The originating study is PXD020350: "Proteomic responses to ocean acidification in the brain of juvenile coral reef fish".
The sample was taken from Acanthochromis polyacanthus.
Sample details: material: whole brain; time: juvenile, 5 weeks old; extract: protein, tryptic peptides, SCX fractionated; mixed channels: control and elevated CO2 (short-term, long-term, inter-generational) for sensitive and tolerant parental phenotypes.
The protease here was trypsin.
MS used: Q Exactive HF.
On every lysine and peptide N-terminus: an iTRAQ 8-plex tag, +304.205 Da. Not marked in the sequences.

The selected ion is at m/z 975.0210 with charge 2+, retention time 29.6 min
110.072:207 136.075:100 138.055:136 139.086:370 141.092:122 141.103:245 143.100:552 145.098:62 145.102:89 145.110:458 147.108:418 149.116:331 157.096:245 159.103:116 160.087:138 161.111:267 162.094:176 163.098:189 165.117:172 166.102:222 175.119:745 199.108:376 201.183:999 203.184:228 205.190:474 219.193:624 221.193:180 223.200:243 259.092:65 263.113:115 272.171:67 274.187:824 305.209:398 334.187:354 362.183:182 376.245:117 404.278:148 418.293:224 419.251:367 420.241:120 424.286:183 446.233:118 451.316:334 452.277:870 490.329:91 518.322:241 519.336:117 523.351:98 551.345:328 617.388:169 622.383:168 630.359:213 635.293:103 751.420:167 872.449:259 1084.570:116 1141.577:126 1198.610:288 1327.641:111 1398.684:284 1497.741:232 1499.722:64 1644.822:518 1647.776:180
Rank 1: FVAEGGPEVEAIAAER
Probability: 99%
PTMs: only the fixed ones
Chemical formula: C79[13C]7H137N22[15N]O28
Cleavages seen: 9 of 15
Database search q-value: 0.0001
Precursor neutral mass: 1948.027 Da
Stretches of unproven order: P7-E10, A11-I12, A13-E15
Explained peaks: b1 452.277; y1 175.119; cleaved tag 305.209; b2 551.345; y12 1198.610; y14 1398.684; y15 1497.741; y6 630.359; a1 424.286; b3 622.383; b4 751.420; y11 1141.577; y4 446.233; y10 1084.570; y13 1327.641; a2 523.351